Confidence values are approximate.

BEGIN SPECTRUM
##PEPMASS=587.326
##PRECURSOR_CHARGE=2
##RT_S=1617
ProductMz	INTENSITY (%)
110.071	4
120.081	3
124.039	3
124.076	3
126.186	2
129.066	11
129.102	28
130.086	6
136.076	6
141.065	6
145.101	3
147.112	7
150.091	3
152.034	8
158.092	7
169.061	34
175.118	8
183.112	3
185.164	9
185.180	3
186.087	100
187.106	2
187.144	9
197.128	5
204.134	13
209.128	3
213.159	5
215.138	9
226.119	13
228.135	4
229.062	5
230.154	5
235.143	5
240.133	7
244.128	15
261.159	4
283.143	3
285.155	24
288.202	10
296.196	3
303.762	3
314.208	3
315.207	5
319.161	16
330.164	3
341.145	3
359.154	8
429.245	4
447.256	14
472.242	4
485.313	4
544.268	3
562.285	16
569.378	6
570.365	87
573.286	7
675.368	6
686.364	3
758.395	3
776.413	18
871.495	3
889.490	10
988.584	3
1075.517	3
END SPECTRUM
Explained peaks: y1 +K (147.112), y2 +G (204.134), y3 +D (319.161), y4 +K (447.256), y5 +D (562.285), y6 +I (675.368), y7 +T (776.413), y8 +I (889.490), b2 +GQ (186.087), b3 +V (285.155), y1-H2O (129.102), y1-NH3 (130.086), y2-NH3 (187.106), y4-H2O (429.245), y5-H2O (544.268), y7-H2O (758.395), y8-H2O (871.495), b2-NH3 (169.061), a2 (158.092), internal VI-CO (185.164), internal IT-CO (187.144), internal IT-H2O (197.128), internal VI (213.159), internal IT (215.138), internal QV (228.135), internal DK (244.128), internal VIT-H2O (296.196), internal VIT (314.208), internal TID (330.164), internal DKD (359.154), internal IDKD (472.242)
Peptide matches:
1. GQVITIDKDGK - 99%
Modifications: none; Elemental formula: C50H88N14O18; Matched intensity: 62%; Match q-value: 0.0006; Taxon: Drosophila melanogaster; Observed mass: 1172.637 Da

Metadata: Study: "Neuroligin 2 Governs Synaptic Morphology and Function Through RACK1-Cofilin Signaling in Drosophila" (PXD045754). Sample organism: Drosophila melanogaster. Experimental condition: extract: affinity pull-down. Digested with trypsin. How were the spectra acquired? On Q Exactive, using HCD.